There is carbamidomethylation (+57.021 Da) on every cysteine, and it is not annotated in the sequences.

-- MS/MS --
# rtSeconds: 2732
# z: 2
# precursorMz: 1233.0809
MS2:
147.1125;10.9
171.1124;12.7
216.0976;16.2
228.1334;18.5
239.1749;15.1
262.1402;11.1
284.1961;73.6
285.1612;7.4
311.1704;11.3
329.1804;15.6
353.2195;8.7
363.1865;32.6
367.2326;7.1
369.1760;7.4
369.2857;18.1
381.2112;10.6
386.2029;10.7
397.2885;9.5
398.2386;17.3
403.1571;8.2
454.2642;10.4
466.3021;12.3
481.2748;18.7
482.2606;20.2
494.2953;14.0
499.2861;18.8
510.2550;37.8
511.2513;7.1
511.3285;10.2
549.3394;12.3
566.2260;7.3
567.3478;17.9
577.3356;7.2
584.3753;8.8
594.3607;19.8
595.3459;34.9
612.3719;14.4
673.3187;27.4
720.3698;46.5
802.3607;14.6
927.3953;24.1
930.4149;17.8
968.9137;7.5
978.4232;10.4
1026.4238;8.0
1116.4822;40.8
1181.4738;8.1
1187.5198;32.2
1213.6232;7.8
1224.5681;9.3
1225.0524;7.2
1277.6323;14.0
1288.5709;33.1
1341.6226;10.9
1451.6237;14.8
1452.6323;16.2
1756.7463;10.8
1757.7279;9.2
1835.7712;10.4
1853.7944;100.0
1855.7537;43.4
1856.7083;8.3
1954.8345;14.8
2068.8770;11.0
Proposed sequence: IGILNTPSW(diox)YTAGEQEYFTDK
Reliability: highly likely
Runners-up: n/a
Mass error: +1.5 ppm
Explained intensity: 66%
Backbone bonds with an ion: 17 of 20
Annotated peaks: 147.1125 -> y1, 171.1124 -> b2, 216.0976 -> int. NT, 228.1334 -> int. LN, 262.1402 -> y2, 284.1961 -> b3, 311.1704 -> int. LNT-H2O, 329.1804 -> int. LNT, 363.1865 -> y3, 398.2386 -> int. GILN, 494.2953 -> b5-NH3, 510.2550 -> y4, 511.3285 -> b5, 566.2260 -> int. PSW(diox)Y, 584.3753 -> a6, 594.3607 -> b6-H2O, 595.3459 -> b6-NH3, 612.3719 -> b6, 673.3187 -> y5, 802.3607 -> y6, 927.3953 -> y15^2, 930.4149 -> y7, 968.9137 -> y16-H2O^2, 1026.4238 -> y17-NH3^2, 1116.4822 -> y9, 1187.5198 -> y10, 1224.5681 -> precursor-NH3^2, 1288.5709 -> y11, 1451.6237 -> y12, 1452.6323 -> y12+i, 1756.7463 -> y14, 1835.7712 -> y15-H2O, 1853.7944 -> y15, 1954.8345 -> y16, 2068.8770 -> y17

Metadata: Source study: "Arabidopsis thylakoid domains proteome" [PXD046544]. The sample is from Arabidopsis thaliana. Peptides were produced with trypsin as the protease. Instrument: Q Exactive (fragmentation by HCD).